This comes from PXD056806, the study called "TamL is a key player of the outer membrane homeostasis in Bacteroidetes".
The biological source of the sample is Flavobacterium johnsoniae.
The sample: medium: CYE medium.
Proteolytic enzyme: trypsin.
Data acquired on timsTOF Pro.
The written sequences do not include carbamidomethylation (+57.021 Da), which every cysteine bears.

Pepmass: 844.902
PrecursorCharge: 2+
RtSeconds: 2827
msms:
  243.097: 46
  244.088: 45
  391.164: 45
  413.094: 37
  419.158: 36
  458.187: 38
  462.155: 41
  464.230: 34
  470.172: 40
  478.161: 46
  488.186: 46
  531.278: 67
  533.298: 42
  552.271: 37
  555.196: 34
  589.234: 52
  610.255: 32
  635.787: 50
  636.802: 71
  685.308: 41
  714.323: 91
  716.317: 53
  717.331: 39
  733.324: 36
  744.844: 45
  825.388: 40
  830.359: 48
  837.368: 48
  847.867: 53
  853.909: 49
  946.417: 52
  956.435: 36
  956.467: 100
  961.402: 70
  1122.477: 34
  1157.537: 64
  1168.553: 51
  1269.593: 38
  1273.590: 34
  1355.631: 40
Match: SIMAENSPYYETGVK
Probability correct: 90%
Bond coverage: 5 of 14; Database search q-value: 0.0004; Protein: Beta-barrel porin-2, OmpL-like. bbp2 (BKM63_11015, A0A1J7BTW4); Species: Flavobacterium johnsoniae; Residues whose order the peaks leave open: S1-I2, M3-E5, N6-S7, E11-K15
Peaks accounted for:
956.467: y8
1157.537: y10
830.359: b8
744.844: y13^2
533.298: y5
733.324: b7